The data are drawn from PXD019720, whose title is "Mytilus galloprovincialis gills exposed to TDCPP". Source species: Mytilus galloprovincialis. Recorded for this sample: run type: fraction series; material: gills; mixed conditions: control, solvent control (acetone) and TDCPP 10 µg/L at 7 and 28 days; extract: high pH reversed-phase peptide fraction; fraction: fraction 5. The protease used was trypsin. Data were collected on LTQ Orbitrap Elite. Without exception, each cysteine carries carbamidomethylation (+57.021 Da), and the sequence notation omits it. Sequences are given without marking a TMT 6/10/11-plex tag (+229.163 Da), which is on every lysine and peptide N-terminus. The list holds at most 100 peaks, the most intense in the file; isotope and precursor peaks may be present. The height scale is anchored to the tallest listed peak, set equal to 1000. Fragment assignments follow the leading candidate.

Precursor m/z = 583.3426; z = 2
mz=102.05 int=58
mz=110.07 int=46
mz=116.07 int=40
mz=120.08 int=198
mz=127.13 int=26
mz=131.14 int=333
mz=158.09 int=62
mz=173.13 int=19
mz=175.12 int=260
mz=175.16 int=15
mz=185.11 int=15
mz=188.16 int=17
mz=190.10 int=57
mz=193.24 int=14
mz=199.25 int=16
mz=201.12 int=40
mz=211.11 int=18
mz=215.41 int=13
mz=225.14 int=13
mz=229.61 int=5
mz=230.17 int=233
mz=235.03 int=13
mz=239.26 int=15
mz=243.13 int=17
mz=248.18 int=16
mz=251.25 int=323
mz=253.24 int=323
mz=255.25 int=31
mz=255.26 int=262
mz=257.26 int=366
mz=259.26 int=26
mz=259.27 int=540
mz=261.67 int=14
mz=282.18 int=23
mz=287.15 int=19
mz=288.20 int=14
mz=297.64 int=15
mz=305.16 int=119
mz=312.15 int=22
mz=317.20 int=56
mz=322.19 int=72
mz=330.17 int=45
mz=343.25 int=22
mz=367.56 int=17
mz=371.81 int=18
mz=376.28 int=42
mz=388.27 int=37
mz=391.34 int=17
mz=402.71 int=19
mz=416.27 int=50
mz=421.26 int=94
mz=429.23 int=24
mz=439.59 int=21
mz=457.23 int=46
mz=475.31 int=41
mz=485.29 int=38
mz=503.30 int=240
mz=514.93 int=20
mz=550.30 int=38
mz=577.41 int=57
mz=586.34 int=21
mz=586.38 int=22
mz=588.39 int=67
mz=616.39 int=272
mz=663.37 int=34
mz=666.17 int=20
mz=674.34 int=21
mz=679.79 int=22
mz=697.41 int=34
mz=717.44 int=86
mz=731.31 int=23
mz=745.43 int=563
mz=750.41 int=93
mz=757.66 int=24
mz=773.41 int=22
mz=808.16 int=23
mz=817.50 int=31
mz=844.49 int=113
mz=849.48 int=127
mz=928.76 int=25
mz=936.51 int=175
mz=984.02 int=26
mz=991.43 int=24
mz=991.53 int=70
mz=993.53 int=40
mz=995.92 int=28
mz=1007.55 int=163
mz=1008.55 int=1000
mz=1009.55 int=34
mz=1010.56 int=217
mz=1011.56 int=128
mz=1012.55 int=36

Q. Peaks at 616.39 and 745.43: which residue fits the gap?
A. Between the peaks lies a gap of 129.04, matching glutamate (E), for which the residue mass is 129.04.

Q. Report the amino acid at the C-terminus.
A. Arginine (R)

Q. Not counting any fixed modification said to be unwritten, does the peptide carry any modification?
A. No.

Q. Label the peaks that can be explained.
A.
102.05  immonium E
120.08  immonium F
127.13  reporter
131.14  reporter
158.09  y1-NH3
175.12  y1
230.17  tag ion
305.16  y2-NH3
312.15  SIE-H2O internal
317.20  b1
322.19  y2
330.17  SIE internal
388.27  a2
416.27  b2
421.26  y3
429.23  VSIE internal
475.31  a3
485.29  b3-H2O
503.30  b3
550.30  y4
588.39  a4
616.39  b4
717.44  a5
745.43  b5
750.41  y6
844.49  b6
849.48  y7

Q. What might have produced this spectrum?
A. SVSIEVFR
Match probability: 99%
Competing matches: none close